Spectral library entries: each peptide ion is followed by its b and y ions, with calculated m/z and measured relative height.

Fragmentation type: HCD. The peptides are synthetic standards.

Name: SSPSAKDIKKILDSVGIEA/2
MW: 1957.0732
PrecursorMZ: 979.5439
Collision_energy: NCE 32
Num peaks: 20
175.071 90 b(2)+
219.098 170 y(2)+
359.156 230 b(4)+
488.271 120 y(5)+
673.315 340 b(7)+
692.396 230 b(13)++
735.912 260 b(14)++
785.446 659 b(15)++
786.399 390 b(8)+
813.957 609 b(16)++
870.499 999 b(17)++
892.512 320 y(17)++
914.494 90 b(9)+
935.020 480 b(18)++
1042.589 200 b(10)+
1044.594 130 y(10)+
1155.673 200 b(11)+
1268.757 190 b(12)+
1383.784 220 b(13)+
1528.895 110 y(14)+

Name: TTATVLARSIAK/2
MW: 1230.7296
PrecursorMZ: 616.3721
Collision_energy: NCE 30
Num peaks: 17
147.113 999 y(1)+
203.103 320 b(2)+
218.150 519 y(2)+
274.140 100 b(3)+
375.187 210 b(4)+
474.256 120 b(5)+
479.806 270 y(9)++
515.324 589 y(10)++
565.848 340 y(11)++
645.404 410 y(6)+
758.488 849 y(7)+
857.557 410 y(8)+
901.510 110 b(9)+
958.604 539 y(9)+
1014.594 240 b(10)+
1029.641 539 y(10)+
1085.631 290 b(11)+

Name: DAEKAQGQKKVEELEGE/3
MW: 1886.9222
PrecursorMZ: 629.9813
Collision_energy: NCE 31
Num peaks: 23
148.060 549 y(1)+
187.071 480 b(2)+
205.082 999 y(2)+
316.114 230 b(3)+
334.124 100 y(3)+
444.209 50 b(4)+
447.209 30 y(4)+
515.246 100 b(5)+
542.791 50 b(10)++
592.325 90 b(11)++
643.305 110 b(6)+
656.846 150 b(12)++
700.326 30 b(7)+
721.368 300 b(13)++
722.868 60 y(13)++
777.910 539 b(14)++
786.915 70 y(14)++
842.431 599 b(15)++
851.436 60 y(15)++
870.942 180 b(16)++
956.480 40 b(9)+
1183.643 10 b(11)+
1312.686 10 b(12)+